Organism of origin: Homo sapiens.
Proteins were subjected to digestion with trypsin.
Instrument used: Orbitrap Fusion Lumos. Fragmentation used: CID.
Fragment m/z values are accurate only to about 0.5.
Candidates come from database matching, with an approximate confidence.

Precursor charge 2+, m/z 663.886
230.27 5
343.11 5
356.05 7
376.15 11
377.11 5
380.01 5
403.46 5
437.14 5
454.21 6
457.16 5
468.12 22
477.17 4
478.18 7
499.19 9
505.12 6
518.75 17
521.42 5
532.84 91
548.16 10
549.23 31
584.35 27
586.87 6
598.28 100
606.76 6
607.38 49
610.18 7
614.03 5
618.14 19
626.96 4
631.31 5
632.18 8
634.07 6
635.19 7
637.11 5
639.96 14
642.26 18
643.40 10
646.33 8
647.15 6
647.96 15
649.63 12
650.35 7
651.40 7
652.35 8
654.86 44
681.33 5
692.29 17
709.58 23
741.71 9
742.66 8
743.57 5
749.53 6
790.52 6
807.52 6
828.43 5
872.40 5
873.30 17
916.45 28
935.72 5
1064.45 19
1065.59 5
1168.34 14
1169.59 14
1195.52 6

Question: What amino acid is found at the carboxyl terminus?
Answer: L/I (leucine or isoleucine).

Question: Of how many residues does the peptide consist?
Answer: Number of residues: 9.

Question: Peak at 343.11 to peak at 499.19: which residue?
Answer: The two peaks differ by 156.08; this matches arginine (R), residue mass 156.10.

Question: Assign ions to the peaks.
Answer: [(618.14, "y5"), (828.43, "y7"), (343.11, "b1"), (499.19, "b2"), (709.58, "b4"), (468.12, "b6++"), (1064.45, "b7"), (532.84, "b7++"), (1195.52, "b8"), (598.28, "b8++"), (692.29, "b4-NH3"), (654.86, "prec-H2O++"), (1065.59, "b7 isotope")]

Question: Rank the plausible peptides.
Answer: [TMT6plex]-IRPLPEEML (confidence 99%)

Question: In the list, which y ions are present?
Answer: y5 and y7.

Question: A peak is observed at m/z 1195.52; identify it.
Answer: The ion b8 accounts for m/z 1195.52: the first 8 residues (IRPLPEEM), charge 1+.

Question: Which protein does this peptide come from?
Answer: Exosome complex component 10 (EXOSC10, Q01780), residues 426 to 434.

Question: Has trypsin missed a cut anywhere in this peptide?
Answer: No.